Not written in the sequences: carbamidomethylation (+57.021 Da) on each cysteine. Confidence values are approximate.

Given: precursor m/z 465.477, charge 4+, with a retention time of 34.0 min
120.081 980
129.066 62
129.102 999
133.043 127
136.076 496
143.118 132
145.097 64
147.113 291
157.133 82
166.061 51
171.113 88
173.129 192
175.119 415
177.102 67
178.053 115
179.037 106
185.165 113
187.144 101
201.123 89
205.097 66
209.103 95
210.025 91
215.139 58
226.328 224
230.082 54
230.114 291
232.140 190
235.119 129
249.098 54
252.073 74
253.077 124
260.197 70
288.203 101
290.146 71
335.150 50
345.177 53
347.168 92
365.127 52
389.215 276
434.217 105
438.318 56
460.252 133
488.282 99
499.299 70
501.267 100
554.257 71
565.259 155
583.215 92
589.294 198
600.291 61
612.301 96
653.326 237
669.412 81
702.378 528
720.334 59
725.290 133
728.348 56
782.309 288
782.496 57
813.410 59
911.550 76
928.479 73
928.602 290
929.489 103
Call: HAHGDQYKATDFVVDR, probability 0.90
Modifications: none; Formula: C81H119N25O26; Calculated mass: 1857.8758 Da; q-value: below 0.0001; Organism: Rattus norvegicus; Observed mass: 1857.879 Da; Residues whose order the peaks leave open: H1-A2, H3-F12
Ion assignments: imm(F) (120.081) | imm(Y) (136.076) | y(1) (175.119) | b(2) (209.103) | y(2) (290.146) | y(3) (389.215) | y(4) (488.282)

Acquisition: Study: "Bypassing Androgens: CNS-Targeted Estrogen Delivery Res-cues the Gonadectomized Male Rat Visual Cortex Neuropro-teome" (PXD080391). Source species: Rattus norvegicus. Visual cortex homogenized in 8 M urea, reduced, alkylated, trypsin digested, C18 cleanup; nanoLC on PepMap Neo C18 with Orbitrap Exploris 480, positive mode, DDA (90 min gradient) and DIA (60 min, variable 8 m/z windows). The peptides come from proteins digested with trypsin. Tandem mass spectra were obtained on Orbitrap Exploris 480.